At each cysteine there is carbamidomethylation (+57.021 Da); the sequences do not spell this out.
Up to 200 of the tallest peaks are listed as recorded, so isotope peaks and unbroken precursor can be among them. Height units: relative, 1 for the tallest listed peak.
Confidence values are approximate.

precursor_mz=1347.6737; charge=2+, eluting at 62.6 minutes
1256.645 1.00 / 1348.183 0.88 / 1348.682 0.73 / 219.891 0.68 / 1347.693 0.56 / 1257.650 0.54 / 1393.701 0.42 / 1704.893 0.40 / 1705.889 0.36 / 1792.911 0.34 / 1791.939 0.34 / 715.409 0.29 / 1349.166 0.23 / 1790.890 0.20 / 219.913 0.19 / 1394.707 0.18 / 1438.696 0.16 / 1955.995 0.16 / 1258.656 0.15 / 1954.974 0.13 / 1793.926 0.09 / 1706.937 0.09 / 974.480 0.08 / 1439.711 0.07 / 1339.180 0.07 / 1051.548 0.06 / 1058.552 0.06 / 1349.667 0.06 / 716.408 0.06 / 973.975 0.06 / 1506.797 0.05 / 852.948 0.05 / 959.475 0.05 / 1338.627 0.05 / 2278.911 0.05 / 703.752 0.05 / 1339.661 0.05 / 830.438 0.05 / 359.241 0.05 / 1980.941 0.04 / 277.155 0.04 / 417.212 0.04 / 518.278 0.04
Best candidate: LYASSAFYSPTLHPTVEDQVELAR (0.99)
Formula: C122H184N30O39
Explained intensity: 50%
Bond coverage: 13 of 23
Precursor neutral mass: 2693.333 Da
Residues whose order the peaks leave open: L1-Y2, A3-A6, P10-T11, P14-T15, Q19-E21, L22-R24
Peak labels: 359.241 (y3), 715.409 (y6), 830.438 (y7), 959.475 (y8), 1058.552 (y9), 1256.645 (y11), 1393.701 (y12), 1506.797 (y13), 1704.893 (y15), 852.948 (y15^2), 1791.939 (y16), 1954.974 (y17), 1051.548 (y18^2), 277.155 (b2), 1438.696 (b13), 417.212 (b4-H2O), 1339.180 (precursor-NH3^2), 716.408 (y6 iso1), 1257.650 (y11 iso1), 1258.656 (y11 iso2), 1394.707 (y12 iso1), 1439.711 (b13 iso1), 1705.889 (y15 iso1)

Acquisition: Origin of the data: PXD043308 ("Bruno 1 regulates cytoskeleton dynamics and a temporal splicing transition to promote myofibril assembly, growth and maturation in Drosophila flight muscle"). This one is from Drosophila melanogaster. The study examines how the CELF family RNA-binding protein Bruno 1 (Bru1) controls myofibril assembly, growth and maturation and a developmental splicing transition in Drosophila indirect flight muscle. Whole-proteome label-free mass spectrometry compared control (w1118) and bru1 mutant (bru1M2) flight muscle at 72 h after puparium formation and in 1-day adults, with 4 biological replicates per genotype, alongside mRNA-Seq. Recorded for this sample: material: flight muscle. Digest: trypsin. Instrument: Q Exactive HF, HCD.